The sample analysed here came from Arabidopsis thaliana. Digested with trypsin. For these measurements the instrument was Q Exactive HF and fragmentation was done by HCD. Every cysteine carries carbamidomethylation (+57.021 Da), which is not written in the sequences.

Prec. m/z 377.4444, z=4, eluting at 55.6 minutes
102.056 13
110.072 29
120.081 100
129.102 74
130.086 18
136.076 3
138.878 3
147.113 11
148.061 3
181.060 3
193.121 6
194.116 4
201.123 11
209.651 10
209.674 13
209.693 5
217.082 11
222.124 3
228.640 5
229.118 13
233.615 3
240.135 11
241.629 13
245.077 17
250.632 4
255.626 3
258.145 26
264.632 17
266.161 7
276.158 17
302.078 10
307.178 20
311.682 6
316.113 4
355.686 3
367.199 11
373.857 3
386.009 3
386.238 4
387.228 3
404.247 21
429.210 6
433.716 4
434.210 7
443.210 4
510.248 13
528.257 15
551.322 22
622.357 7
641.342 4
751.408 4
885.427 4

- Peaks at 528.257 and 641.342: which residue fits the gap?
  Gap of 113.085 observed, consistent with residue mass 113.084 for leucine or isoleucine (L/I).

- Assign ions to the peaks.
  147.113 y1 +K
276.158 y2 +E
404.247 y3 +K
551.322 y4 +F
622.357 y5 +A
311.682 y5++
751.408 y6 +E
433.716 y7++ +D
266.161 b2 +HK
528.257 b4 +FD
264.632 b4++
641.342 b5 +L
443.210 b7++ +DE
129.102 y1-H2O
130.086 y1-NH3
258.145 y2-H2O
386.238 y3-H2O
387.228 y3-NH3
194.116 y3-NH3++
367.199 y6-H2O++
510.248 b4-H2O
255.626 b4-H2O++
434.210 b7-H2O++
201.123 internal DL-CO
217.082 internal DE-CO
229.118 internal DL
245.077 internal DE
316.113 internal DEA
102.056 immonium E
110.072 immonium H
120.081 immonium F

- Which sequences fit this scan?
  HKFDLDEAFKEK
Conf.: almost certain, 99%

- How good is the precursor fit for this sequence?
  Taking 377.4451 as the calculated m/z, the error equals -2.0 ppm.